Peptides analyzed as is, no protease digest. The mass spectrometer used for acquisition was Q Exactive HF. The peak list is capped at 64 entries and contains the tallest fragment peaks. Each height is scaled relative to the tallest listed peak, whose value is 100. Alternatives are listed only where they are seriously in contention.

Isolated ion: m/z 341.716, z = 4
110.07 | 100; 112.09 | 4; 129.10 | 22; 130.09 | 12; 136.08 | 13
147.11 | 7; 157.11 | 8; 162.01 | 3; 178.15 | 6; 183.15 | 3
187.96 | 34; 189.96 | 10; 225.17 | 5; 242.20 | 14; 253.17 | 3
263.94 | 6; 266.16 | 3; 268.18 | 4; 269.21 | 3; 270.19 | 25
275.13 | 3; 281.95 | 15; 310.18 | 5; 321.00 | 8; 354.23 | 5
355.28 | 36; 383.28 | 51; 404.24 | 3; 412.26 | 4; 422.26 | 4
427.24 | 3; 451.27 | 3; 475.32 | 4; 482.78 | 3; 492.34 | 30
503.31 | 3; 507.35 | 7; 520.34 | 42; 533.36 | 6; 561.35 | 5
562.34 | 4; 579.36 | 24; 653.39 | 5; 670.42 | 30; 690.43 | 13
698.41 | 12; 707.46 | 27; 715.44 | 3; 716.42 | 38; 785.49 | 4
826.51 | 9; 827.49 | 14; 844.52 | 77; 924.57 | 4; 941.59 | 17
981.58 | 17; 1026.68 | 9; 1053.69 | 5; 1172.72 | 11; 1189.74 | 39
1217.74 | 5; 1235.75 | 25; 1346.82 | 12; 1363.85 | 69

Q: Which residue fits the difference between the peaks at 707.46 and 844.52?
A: With a residue mass of 137.06, histidine (H) matches the gap of 137.06.

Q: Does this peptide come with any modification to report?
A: None to report.

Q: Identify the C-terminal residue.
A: That is lysine (K).

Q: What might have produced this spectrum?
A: RLLHHKRIYK (prob. 0.99)

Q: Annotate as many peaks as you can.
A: 110.07 Imm-H | 112.09 Imm-R-NH3 | 129.10 y1-H2O | 130.09 y1-NH3 | 136.08 Imm-Y | 147.11 y1 | 242.20 a2 | 253.17 b2-NH3 | 266.16 int(HK) | 270.19 b2 | 275.13 int(HH) | 310.18 y2 | 354.23 y5 2+ | 355.28 a3 | 383.28 b3 | 422.26 int(HKR) | 482.78 y7-NH3 2+ | 492.34 a4 | 503.31 b4-NH3 | 520.34 b4 | 561.35 y4-H2O | 562.34 y4-NH3 | 579.36 y4 | 690.43 y5-NH3 | 707.46 y5 | 785.49 b6 | 827.49 y6-NH3 | 844.52 y6 | 924.57 b7-NH3 | 941.59 b7 | 981.58 y7 | 1189.74 a9 | 1217.74 b9 | 1363.85 precursor

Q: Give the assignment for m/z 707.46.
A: m/z 707.46 corresponds to y5, i.e. the last 5 residues (KRIYK), charge 1+.

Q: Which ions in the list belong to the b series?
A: b2, b3, b4, b6, b7 and b9.

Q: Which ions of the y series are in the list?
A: y1, y2, y4, y5, y6 and y7.